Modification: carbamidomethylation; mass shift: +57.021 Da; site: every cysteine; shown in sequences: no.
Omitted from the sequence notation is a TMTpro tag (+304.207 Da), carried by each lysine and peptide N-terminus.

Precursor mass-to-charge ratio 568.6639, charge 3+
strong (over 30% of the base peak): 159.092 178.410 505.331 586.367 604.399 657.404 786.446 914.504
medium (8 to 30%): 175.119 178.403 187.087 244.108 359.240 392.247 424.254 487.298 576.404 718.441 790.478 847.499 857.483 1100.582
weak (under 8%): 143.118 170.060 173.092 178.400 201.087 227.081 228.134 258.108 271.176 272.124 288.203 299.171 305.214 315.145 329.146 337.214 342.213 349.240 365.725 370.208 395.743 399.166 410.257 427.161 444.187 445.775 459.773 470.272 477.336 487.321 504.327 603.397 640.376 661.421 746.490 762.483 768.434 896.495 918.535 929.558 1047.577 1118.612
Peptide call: SLVWGAEAVQALR [confident, 99%]
Elemental formula: C71[13C]7H127N19[15N]2O21; Calculated mass: 1702.9691 Da; Precursor mass error: +0.5 ppm; Matched intensity: 73%; Cleavages seen: 12 of 12; Species: Homo sapiens
Assigned peaks: {"b3": 604.399, "b2": 505.331, "W immonium": 159.092, "y9": 914.504, "y6": 657.404, "y7": 786.446, "y5": 586.367, "y4": 487.298, "y8": 857.483, "b5": 847.499, "b1": 392.247, "y1": 175.119, "y10": 1100.582, "y3": 359.240, "a3": 576.404, "b4": 790.478, "WG internal": 244.108, "AE internal": 201.087, "a2": 477.336, "y2": 288.203, "y4-NH3": 470.272, "b2-H2O": 487.321, "y7-H2O": 768.434, "WGA internal": 315.145, "b6": 918.535, "WGAE internal": 444.187, "AE-CO internal": 173.092, "AEA internal": 272.124, "y9-H2O": 896.495, "b7": 1047.577, "a4": 762.483, "AVQ internal": 299.171, "GAE internal": 258.108, "VQ internal": 228.134, "y6-NH3": 640.376, "y2-NH3": 271.176, "GAEA internal": 329.146, "y3-NH3": 342.213, "b8": 1118.612, "tag ion": 305.214, "AVQA internal": 370.208}

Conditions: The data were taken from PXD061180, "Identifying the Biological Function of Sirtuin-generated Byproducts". Taxon: Homo sapiens. Experimental condition: strain: HCT116; material: cell lysate; extract: soluble fraction after 48-58 °C heat gradient; multiplexed treatments: water control, O-acetyl-ADP-ribose, ADP-ribose, nicotinamide, NAD, AMP (1 mM each). Digestion enzyme: trypsin. Data were collected with HCD fragmentation on Orbitrap Fusion Lumos.